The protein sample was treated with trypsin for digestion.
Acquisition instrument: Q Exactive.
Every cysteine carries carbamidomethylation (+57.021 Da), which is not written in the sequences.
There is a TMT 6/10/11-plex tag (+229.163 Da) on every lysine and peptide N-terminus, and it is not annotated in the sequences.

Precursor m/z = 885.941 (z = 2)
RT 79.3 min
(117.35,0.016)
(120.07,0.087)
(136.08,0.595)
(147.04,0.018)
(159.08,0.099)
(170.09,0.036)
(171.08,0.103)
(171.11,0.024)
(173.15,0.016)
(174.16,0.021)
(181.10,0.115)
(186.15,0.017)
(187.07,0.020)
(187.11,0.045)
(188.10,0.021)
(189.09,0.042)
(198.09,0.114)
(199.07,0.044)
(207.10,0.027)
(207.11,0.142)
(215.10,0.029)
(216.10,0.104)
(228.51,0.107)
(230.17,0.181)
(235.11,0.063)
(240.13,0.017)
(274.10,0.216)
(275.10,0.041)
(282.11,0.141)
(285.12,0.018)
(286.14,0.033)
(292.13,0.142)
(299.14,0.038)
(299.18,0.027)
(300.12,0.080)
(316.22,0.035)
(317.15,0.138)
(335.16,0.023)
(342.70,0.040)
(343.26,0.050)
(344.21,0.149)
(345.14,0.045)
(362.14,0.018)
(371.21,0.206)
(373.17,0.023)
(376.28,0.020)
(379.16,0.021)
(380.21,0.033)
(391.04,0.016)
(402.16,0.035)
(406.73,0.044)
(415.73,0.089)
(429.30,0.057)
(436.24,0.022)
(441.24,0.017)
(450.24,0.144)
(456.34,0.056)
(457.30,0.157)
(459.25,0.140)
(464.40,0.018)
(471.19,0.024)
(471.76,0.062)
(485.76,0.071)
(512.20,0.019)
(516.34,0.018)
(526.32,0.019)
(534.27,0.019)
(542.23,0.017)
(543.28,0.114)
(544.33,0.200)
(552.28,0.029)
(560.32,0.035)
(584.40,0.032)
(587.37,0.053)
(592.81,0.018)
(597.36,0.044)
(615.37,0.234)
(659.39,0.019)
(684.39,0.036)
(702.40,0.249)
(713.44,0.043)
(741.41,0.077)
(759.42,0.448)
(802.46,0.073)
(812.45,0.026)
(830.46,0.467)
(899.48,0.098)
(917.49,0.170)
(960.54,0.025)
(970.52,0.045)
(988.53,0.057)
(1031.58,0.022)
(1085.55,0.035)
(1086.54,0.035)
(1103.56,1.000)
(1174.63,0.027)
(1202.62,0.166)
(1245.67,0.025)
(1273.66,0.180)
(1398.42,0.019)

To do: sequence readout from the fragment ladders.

At charge 2+, a precursor m/z of 885.941 gives a neutral mass of 1769.867 Da.

Take water plus a proton (19.018) as the start and read the y series from the C-terminus:
y1 120.07: +101.05 = T
y2 207.10: +87.03 = S
y3 335.16: +128.06 = Q
What is left from the last y ion to MH+: 1435.71 = a gap of unknown composition

The b-ion series, read from the N-terminus, with a start of 1.007 (one proton):
b1 344.21: +343.20 = N with the terminal +229.16
b2 457.30: +113.09 = L/I
b3 544.33: +87.03 = S
b4 615.37: +71.04 = A
b5 702.40: +87.03 = S
b6 759.42: +57.02 = G
b7 830.46: +71.04 = A
b8 917.49: +87.03 = S
b9 988.53: +71.04 = A
b10 1103.56: +115.03 = D
b11 1202.62: +99.06 = V
b12 1273.66: +71.04 = A

Given the precursor mass, the b ion at 1273.66 and the y ion at 335.16 break bonds that are 163.06 apart: Y

Answer: the peptide is NLSASGASADVAYQST, with calculated mass 1769.863 Da. These steps cannot tell L from I.

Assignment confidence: 99%
Fragment ions: {"120.07": "y_1", "136.08": "imm(Y)", "159.08": "internal SA", "171.11": "internal VA", "187.07": "internal AD", "187.11": "internal DV-CO", "188.10": "internal QS-CO", "189.09": "y_2-H2O", "198.09": "internal QS-H2O", "207.10": "y_2", "207.11": "internal AY-CO", "215.10": "internal DV", "216.10": "internal QS", "230.17": "intact tag", "235.11": "internal AY", "274.10": "internal SAD", "286.14": "internal ADV", "292.13": "internal YQ", "316.22": "a_1", "317.15": "y_3-H2O", "335.16": "y_3", "344.21": "b_1", "345.14": "internal ASAD", "373.17": "internal SADV", "379.16": "internal YQS", "429.30": "a_2", "457.30": "b_2", "516.34": "a_3", "526.32": "b_3-H2O", "544.33": "b_3", "587.37": "a_4", "597.36": "b_4-H2O", "615.37": "b_4", "684.39": "b_5-H2O", "702.40": "b_5", "741.41": "b_6-H2O", "759.42": "b_6", "802.46": "a_7", "812.45": "b_7-H2O", "830.46": "b_7", "899.48": "b_8-H2O", "917.49": "b_8", "960.54": "a_9", "970.52": "b_9-H2O", "988.53": "b_9", "1085.55": "b_10-H2O", "1086.54": "b_10-NH3", "1103.56": "b_10", "1174.63": "a_11", "1202.62": "b_11", "1245.67": "a_12", "1273.66": "b_12"}